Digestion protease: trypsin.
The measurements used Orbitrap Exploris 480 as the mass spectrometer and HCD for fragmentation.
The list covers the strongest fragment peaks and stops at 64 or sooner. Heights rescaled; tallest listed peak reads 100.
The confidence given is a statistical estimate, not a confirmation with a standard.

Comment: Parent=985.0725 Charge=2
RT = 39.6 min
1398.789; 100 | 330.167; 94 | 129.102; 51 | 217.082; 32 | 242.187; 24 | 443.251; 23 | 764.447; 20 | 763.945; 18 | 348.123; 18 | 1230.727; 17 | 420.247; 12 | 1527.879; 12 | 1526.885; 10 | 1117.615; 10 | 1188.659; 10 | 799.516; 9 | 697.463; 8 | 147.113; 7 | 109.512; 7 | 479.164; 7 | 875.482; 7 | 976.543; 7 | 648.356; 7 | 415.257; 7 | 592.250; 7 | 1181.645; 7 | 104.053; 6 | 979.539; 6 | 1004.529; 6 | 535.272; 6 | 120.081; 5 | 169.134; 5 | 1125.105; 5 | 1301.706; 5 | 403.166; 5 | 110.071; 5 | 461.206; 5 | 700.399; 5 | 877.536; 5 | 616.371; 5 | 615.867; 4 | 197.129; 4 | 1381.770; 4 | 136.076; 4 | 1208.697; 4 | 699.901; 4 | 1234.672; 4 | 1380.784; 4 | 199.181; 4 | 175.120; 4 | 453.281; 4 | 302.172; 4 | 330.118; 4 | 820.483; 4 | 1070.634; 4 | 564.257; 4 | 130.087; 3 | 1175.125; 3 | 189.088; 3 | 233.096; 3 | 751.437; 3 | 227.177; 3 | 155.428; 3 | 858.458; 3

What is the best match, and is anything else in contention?
SEIIKPLALENILDSSVK (0.99)

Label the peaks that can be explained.
147.113 (y1), 420.247 (y4), 535.272 (y5), 648.356 (y6), 875.482 (y8), 1004.529 (y9), 1117.615 (y10), 1188.659 (y11), 1398.789 (y13), 699.901 (y13(2+)), 1526.885 (y14), 763.945 (y14(2+)), 820.483 (y15(2+)), 217.082 (b2), 330.167 (b3), 443.251 (b4), 1208.697 (b11), 129.102 (y1-18), 130.087 (y1-17), 858.458 (y8-17), 1380.784 (y13-18), 1381.770 (y13-17), 189.088 (a2), 302.172 (a3), 415.257 (a4), 976.543 (precursor-17(2+)), 199.181 (int II-28), 227.177 (int II), 242.187 (int IK), 700.399 (y13(2+) 13C), 764.447 (y14(2+) 13C), 1527.879 (y14 13C)

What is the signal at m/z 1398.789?
m/z 1398.789 is identified as y13, representing the last 13 residues (PLALENILDSSVK), charge 1+.

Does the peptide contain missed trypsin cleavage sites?
No missed sites.

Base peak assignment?
m/z 1398.789: y13, the last 13 residues (PLALENILDSSVK), charge 1+.